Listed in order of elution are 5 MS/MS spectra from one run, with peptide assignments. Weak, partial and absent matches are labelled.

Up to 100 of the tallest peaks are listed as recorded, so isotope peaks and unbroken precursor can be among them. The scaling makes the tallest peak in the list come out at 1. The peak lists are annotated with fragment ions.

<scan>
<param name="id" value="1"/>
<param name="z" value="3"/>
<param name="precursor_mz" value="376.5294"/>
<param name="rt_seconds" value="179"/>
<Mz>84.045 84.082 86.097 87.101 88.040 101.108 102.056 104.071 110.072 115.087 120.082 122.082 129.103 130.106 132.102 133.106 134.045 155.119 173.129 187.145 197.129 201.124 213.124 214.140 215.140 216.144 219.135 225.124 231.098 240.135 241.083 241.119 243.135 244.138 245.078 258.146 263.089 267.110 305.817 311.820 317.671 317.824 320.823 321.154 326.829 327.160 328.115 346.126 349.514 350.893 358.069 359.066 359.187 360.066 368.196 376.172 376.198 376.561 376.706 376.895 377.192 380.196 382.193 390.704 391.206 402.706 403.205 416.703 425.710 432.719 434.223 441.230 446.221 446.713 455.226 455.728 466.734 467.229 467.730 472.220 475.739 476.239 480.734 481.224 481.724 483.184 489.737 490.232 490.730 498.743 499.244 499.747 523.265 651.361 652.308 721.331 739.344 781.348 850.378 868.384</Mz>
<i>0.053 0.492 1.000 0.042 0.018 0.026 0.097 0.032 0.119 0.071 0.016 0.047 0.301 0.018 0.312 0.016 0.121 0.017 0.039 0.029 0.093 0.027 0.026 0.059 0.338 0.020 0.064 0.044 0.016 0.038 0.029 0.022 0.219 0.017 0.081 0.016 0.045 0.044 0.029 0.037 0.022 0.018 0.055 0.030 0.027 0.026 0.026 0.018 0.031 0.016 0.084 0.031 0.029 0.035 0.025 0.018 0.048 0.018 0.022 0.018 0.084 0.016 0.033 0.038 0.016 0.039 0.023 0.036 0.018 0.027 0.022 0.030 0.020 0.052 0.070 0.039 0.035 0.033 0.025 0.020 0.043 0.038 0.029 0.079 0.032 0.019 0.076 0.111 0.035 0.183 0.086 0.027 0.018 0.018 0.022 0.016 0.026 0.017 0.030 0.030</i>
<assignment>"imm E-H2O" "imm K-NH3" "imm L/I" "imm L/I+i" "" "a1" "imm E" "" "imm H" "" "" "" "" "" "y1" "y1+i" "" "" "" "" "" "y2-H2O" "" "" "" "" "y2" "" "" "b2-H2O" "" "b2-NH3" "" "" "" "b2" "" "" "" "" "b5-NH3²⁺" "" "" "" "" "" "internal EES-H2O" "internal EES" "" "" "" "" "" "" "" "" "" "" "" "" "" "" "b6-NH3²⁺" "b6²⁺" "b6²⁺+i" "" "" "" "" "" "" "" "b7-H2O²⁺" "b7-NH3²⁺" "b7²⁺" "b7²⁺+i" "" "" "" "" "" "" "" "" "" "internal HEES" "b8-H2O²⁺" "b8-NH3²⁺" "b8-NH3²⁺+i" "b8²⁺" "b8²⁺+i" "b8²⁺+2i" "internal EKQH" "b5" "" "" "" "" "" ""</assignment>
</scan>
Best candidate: KEKQHEESL 0.90

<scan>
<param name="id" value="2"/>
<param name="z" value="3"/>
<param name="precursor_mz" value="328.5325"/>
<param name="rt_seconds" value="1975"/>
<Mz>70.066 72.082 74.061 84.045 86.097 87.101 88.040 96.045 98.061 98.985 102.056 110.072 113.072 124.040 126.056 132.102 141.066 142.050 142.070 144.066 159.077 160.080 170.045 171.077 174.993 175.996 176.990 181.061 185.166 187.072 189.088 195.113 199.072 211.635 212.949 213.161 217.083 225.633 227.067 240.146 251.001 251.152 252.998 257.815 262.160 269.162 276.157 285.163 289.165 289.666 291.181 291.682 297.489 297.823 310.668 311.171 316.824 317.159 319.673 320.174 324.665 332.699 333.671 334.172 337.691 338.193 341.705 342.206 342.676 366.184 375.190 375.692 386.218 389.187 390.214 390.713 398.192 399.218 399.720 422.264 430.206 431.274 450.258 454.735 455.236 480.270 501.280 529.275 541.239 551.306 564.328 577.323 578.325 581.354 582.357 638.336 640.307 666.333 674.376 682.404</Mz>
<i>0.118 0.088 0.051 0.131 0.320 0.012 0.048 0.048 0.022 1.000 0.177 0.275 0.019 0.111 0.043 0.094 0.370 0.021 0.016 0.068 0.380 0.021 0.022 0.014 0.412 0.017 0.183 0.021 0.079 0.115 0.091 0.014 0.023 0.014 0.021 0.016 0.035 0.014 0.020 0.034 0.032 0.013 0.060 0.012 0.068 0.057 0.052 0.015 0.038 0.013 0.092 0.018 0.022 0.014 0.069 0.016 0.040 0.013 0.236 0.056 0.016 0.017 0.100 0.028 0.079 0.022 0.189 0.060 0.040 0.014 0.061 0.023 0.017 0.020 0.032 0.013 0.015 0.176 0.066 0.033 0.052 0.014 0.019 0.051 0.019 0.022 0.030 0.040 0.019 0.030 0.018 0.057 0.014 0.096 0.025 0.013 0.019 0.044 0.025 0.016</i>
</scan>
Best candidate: no peptide assigned

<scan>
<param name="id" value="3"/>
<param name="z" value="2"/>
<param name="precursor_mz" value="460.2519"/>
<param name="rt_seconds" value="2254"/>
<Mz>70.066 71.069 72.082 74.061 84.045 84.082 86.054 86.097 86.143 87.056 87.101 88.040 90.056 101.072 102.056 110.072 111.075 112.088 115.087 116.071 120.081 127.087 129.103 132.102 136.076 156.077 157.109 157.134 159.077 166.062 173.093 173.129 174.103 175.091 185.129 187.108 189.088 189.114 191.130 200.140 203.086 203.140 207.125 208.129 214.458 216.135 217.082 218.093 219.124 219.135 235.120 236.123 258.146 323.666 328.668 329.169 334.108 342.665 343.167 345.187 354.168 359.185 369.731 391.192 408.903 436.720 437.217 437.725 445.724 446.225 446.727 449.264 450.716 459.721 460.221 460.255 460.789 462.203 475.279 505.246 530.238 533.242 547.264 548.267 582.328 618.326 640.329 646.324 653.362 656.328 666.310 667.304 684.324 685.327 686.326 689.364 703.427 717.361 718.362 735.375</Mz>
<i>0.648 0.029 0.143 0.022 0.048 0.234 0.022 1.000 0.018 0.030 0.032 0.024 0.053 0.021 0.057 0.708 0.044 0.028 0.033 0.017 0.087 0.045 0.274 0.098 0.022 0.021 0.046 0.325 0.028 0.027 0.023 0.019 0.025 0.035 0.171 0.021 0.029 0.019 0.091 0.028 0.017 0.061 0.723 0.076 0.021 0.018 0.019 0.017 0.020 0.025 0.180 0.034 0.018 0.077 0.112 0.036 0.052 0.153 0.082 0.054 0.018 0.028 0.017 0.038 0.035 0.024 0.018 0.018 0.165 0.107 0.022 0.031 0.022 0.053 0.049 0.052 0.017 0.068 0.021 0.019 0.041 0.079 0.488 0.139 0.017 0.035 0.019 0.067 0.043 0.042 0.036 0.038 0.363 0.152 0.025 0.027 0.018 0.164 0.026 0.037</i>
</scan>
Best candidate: none found

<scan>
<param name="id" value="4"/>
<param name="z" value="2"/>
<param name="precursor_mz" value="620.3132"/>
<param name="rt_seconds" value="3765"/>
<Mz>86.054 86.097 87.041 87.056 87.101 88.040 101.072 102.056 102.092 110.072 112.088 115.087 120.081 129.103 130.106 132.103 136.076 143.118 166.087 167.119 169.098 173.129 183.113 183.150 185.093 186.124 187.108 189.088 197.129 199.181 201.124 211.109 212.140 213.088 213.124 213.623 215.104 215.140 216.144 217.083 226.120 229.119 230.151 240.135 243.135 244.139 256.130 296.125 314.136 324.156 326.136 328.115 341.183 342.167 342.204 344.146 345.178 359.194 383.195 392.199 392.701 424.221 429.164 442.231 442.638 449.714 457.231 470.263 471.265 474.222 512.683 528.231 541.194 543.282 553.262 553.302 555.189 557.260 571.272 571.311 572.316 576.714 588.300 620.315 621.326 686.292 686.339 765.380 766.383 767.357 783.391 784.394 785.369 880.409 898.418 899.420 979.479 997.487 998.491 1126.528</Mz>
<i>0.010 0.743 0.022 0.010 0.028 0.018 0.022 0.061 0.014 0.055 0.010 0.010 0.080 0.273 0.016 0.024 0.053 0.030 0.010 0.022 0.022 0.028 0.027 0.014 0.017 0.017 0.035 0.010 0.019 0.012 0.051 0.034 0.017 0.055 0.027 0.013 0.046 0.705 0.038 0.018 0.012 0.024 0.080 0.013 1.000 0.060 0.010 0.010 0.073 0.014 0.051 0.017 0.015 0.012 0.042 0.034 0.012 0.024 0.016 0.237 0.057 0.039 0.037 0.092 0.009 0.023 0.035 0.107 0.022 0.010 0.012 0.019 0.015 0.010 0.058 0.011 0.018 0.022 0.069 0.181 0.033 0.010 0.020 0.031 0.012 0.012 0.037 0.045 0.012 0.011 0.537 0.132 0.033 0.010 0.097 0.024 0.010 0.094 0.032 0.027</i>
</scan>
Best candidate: unknown

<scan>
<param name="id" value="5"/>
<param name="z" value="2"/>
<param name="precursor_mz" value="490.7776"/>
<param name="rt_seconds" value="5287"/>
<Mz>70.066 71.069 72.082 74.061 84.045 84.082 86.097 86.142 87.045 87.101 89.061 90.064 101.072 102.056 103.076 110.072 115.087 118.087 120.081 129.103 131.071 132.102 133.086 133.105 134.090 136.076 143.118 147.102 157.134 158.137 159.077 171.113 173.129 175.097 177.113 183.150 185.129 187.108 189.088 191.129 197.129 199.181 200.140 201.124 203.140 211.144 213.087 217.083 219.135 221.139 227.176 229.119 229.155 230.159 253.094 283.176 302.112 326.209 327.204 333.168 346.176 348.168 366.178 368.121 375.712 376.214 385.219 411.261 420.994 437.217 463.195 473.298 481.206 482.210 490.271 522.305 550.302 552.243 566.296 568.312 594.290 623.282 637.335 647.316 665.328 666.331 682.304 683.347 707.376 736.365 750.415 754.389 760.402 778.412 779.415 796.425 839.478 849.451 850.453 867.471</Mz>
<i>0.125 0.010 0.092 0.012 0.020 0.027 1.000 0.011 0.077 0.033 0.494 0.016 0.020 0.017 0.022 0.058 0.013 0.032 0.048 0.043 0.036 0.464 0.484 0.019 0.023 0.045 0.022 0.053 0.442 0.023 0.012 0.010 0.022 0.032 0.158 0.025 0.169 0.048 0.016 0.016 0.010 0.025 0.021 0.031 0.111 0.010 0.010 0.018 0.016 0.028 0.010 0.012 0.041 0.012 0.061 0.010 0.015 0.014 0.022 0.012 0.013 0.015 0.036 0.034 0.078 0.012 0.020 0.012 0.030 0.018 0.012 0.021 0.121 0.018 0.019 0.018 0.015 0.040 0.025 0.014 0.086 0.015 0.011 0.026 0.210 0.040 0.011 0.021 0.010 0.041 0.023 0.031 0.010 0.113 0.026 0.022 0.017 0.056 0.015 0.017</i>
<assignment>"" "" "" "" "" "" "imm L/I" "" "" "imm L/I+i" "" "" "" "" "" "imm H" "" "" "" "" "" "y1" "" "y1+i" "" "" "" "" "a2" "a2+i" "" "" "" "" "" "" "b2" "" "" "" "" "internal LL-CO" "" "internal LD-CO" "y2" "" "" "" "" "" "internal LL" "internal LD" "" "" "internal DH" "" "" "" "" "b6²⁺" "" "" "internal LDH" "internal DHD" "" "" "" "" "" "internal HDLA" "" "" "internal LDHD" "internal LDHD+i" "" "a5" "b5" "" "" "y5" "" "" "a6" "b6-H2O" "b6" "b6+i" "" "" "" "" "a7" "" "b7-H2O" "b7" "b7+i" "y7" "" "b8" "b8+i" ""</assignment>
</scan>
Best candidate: ALLDHDLAL 0.95

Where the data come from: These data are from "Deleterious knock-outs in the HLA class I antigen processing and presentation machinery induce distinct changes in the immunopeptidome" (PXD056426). The material is from Homo sapiens. Protease treatment was omitted before the peptides were measured. MS2 spectra: HCD, acquired on Q Exactive HF.